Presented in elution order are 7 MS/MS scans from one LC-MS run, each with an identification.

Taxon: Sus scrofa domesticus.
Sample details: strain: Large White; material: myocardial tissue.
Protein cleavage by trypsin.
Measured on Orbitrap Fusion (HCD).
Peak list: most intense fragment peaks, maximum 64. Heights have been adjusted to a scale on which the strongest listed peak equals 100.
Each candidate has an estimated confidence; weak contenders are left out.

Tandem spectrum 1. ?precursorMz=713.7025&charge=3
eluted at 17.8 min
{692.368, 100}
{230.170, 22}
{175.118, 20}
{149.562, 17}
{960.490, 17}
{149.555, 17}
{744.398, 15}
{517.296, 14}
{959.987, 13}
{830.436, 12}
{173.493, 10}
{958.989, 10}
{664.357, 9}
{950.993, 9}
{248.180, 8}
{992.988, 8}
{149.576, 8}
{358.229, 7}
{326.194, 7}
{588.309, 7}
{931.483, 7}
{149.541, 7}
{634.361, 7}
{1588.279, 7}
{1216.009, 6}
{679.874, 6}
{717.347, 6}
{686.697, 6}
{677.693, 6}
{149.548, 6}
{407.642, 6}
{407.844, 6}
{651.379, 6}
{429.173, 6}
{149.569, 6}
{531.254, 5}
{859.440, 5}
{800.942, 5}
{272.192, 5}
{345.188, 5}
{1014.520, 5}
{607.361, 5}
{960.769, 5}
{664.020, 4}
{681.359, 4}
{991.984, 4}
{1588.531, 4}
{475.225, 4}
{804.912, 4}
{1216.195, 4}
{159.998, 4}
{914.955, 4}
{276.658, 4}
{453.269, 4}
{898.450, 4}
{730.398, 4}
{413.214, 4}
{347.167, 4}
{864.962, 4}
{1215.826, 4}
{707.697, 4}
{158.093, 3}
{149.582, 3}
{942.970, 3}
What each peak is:
- 175.118: y1 +R
- 347.167: y3 +GD
- 475.225: y4 +Q
- 588.309: y5 +I
- 717.347: y6 +E
- 830.436: y7 +L
- 931.483: y8 +T
- 358.229: b1 +(tmt)-Q
- 326.194: b3^2 +HR
- 158.093: y1-NH3
- 1014.520: y9-CH4SO
- 531.254: y9-NH3^2
- 634.361: b3-NH3
- 692.368: precursor-CH4SO^3
- 707.697: precursor-H2O^3
- 230.170: tag ion
Proposed peptides:
* (tmt)-QHRPGQQM(ox)TLEIQGDR: 0.98
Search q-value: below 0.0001

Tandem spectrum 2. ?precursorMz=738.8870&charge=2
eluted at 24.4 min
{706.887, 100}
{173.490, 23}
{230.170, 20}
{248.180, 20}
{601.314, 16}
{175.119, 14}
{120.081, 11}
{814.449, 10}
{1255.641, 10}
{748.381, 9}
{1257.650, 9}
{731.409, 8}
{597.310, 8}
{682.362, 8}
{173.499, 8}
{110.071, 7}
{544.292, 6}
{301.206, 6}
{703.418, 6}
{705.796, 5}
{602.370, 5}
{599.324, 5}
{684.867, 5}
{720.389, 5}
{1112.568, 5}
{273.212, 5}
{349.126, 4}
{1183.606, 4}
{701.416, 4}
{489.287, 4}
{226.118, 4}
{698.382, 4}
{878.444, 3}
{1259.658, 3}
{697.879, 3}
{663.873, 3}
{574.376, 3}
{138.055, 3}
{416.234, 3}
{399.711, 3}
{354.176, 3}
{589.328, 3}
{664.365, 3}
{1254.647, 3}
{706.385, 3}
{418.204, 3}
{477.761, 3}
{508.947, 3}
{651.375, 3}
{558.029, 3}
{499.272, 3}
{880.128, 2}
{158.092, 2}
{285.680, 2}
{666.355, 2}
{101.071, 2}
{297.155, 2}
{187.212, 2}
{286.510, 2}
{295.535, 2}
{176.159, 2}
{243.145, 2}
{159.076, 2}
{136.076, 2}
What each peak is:
- 175.119: y1 +R
- 599.324: y5
- 301.206: b1 +(tmt)-A
- 489.287: b3 +ST
- 602.370: b4 +I
- 731.409: b5 +E
- 878.444: b6 +M(ox)
- 158.092: y1-NH3
- 682.362: y6-CH4SO
- 1112.568: y10-CH4SO
- 814.449: b6-CH4SO
- 273.212: a1
- 574.376: a4
- 703.418: a5
- 706.887: precursor-CH4SO^2
- 101.071: imm. Q
- 230.170: tag ion
Proposed peptides:
* (tmt)-ASTIEM(ox)PQQAR: 0.90
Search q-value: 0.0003
Organism: Sus scrofa

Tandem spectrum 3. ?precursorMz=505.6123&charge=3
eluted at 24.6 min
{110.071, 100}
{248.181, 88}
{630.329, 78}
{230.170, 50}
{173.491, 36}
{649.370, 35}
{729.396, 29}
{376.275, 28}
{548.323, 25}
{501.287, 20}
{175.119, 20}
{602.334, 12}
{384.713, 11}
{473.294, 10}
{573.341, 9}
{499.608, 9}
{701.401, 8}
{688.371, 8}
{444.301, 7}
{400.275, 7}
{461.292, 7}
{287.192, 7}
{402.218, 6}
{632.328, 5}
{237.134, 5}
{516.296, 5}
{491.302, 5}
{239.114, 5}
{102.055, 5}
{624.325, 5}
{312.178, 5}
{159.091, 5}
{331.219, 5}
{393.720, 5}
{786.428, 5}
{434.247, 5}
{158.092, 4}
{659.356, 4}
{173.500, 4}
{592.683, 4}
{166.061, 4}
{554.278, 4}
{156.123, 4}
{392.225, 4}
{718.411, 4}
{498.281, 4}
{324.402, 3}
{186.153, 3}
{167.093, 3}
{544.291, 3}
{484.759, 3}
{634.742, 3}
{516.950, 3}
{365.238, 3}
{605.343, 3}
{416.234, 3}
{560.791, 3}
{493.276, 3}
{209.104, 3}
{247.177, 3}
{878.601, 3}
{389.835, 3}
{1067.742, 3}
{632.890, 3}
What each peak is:
- 376.275: y1 +K(tmt)
- 491.302: y2 +D
- 548.323: y3 +G
- 649.370: y4 +T
- 786.428: y5 +H
- 393.720: y5^2
- 402.218: b2 +(tmt)-DG
- 501.287: b3 +V
- 630.329: b4 +E
- 729.396: b5 +V
- 384.713: y5-H2O^2
- 434.247: y6-H2O^2
- 473.294: a3
- 602.334: a4
- 701.401: a5
- 499.608: precursor-H2O^3
- 237.134: internal-VH
- 239.114: internal-HT
- 102.055: imm. E
- 110.071: imm. H
- 230.170: tag ion
Proposed peptides:
* (tmt)-DGVEVHTGDK(tmt): 0.98
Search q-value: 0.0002

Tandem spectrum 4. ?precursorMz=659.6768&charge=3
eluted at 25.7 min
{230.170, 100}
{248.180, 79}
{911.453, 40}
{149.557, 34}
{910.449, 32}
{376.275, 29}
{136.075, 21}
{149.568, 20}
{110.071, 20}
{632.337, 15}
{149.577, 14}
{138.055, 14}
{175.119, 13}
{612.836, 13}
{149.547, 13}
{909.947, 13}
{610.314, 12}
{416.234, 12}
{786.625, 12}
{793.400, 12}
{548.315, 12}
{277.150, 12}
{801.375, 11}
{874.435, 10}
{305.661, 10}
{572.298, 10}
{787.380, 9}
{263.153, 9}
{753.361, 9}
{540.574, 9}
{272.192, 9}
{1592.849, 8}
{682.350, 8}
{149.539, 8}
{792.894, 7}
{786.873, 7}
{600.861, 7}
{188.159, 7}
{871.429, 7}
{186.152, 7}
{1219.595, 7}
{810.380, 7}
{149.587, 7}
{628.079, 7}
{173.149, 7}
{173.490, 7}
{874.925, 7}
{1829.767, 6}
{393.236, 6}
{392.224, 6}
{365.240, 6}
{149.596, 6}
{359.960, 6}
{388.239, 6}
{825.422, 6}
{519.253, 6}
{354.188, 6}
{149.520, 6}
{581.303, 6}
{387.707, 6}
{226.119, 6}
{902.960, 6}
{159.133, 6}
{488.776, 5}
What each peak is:
- 376.275: y1 +K(tmt)
- 548.315: y5^2
- 612.836: y6^2 +E
- 792.894: y10^2
- 393.236: b1 +(tmt)-Y
- 753.361: b5
- 801.375: b10^2
- 365.240: a1
- 136.075: imm. Y
- 230.170: tag ion
- 793.400: y10^2 M+1
Proposed peptides:
* (tmt)-YGTSDEC(cam)K(tmt)SDK(tmt): 0.90
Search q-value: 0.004

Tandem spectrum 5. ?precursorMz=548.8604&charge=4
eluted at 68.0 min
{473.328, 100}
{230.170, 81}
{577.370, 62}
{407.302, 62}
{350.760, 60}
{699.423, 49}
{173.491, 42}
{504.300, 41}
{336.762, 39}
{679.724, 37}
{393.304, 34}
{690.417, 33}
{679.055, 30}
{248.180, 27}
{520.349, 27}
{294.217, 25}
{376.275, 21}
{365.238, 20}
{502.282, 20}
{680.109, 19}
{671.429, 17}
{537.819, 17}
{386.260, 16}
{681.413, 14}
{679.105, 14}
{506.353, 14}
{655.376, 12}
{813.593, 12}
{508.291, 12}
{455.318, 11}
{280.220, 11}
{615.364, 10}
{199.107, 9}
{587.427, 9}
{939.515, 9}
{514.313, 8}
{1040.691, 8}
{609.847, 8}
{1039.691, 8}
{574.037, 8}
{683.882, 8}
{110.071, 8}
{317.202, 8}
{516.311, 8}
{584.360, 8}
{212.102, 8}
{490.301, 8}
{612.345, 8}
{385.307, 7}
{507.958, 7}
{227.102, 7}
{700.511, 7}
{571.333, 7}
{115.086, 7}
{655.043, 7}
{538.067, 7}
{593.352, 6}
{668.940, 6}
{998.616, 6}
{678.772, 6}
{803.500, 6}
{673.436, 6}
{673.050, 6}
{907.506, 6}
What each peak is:
- 376.275: y1 +K(tmt)
- 473.328: y2 +P
- 699.423: y4 +PE
- 577.370: y6^2 +PK(tmt)
- 690.417: y8^2 +PE
- 803.500: y10^2 +LL
- 587.427: b1 +(tmt)-K(tmt)
- 294.217: b1^2
- 700.511: b2 +L
- 350.760: b2^2
- 813.593: b3 +L
- 407.302: b3^2
- 1039.691: b5 +PE
- 520.349: b5^2
- 574.037: b9^3
- 455.318: y2-H2O
- 584.360: y3-H2O
- 681.413: y4-H2O
- 199.107: internal-PE-CO
- 227.102: internal-PE
- 907.506: internal-PEPK(tmt)PE
- 230.170: tag ion
- 1040.691: b5 M+1
Proposed peptides:
* (tmt)-K(tmt)LLPEPK(tmt)PEPK(tmt): 0.99
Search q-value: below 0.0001

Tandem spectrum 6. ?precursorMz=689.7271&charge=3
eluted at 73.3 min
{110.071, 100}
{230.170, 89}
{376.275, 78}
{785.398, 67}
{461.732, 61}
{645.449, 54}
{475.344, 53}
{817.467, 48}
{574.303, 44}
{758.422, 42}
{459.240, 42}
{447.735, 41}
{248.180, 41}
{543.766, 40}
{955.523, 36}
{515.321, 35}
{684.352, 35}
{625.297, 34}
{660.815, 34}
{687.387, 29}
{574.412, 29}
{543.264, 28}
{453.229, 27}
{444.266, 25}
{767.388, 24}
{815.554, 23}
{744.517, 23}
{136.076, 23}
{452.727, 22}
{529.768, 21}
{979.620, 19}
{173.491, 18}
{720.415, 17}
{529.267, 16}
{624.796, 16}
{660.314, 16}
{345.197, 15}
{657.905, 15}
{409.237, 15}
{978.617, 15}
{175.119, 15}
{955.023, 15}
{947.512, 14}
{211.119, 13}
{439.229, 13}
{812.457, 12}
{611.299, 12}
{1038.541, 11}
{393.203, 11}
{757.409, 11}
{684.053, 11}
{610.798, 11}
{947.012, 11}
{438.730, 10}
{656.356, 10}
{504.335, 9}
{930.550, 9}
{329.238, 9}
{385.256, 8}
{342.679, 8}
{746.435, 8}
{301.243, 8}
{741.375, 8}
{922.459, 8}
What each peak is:
- 376.275: y1 +K(tmt)
- 504.335: y2 +Q
- 746.435: y4 +NQ
- 1038.541: y6 +YE
- 812.457: y9^2 +LK(tmt)D
- 329.238: b1 +(tmt)-V
- 444.266: b2 +D
- 515.321: b5^2 +LK(tmt)D
- 301.243: a1
- 684.053: precursor-NH3^3
- 136.076: imm. Y
- 230.170: tag ion
Proposed peptides:
* (tmt)-VDLK(tmt)DYENQQK(tmt): 0.90
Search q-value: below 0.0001
Another precursor seems to contribute: (tmt)-DNPQTHYYAVAVVK(tmt)/3 at m/z 688.38, with b2 459.240, y2 475.344, y3 574.412, y4 645.449, b4 684.352, y5 744.517, b5 785.398, y6 815.554, b6 922.459, y7 978.617

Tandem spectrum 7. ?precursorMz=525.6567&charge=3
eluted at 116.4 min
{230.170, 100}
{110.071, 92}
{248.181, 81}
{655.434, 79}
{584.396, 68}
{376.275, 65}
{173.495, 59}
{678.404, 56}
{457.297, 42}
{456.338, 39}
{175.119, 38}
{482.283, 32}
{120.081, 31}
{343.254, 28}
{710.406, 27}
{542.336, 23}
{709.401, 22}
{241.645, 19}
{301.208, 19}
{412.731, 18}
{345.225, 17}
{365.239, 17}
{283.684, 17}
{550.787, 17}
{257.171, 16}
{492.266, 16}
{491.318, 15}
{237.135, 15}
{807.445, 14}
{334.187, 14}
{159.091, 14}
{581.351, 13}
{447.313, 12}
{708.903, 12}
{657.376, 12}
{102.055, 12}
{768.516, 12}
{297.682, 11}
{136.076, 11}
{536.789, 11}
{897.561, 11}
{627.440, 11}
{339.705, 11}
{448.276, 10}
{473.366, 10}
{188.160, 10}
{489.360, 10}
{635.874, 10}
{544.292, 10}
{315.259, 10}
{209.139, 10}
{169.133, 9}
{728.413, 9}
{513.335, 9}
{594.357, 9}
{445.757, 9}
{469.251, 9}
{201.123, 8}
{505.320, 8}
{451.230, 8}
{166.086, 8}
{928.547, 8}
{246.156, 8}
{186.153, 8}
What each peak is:
- 175.119: y1 +R
- 246.156: y2 +A
- 345.225: y3 +V
- 482.283: y4 +H
- 241.645: y4^2
- 581.351: y5 +V
- 678.404: y6 +P
- 339.705: y6^2
- 807.445: y7 +E
- 343.254: b1 +(tmt)-L
- 456.338: b2 +L
- 584.396: b3 +Q
- 655.434: b4 +A
- 768.516: b5 +L
- 897.561: b6 +E
- 315.259: a1
- 627.440: a4
- 334.187: internal-PVH
- 102.055: imm. E
- 110.071: imm. H
- 230.170: tag ion
Proposed peptides:
* (tmt)-LLQALEPVHVAR: 0.99
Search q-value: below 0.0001